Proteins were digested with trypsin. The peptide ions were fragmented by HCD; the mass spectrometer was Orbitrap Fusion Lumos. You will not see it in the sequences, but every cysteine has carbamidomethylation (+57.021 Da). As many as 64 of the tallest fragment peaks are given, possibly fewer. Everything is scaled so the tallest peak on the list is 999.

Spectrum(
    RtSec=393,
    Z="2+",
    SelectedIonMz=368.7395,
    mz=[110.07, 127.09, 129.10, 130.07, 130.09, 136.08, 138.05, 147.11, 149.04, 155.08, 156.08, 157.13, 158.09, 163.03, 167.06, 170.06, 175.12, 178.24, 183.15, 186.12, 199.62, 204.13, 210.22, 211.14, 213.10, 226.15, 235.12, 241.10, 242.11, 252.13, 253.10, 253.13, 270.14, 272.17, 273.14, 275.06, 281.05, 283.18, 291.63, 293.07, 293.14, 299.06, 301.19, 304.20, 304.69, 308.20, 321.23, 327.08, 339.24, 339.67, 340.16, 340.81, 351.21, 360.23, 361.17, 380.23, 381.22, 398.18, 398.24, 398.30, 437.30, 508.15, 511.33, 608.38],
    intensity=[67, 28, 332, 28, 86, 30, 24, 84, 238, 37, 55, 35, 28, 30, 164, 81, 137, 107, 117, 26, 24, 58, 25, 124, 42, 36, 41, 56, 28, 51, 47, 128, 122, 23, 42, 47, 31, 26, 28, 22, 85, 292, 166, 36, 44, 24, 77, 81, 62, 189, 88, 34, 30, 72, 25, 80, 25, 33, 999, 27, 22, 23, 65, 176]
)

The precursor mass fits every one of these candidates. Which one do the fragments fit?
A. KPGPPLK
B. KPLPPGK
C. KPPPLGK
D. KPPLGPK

B fits best.

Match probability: 99%
Labelled peaks:
- y1-H2O, 129.10
- y1-NH3, 130.09
- y1, 147.11
- y2-H2O, 186.12
- y4 2+, 199.62
- y2, 204.13
- b2, 226.15
- internal-PPG, 252.13
- y3-H2O, 283.18
- y3, 301.19
- y6 2+, 304.69
- internal-PLP, 308.20
- b3-H2O, 321.23
- b3, 339.24
- parent-NH3 2+, 360.23
- y4-H2O, 380.23
- y4, 398.24
- y5, 511.33
- y6, 608.38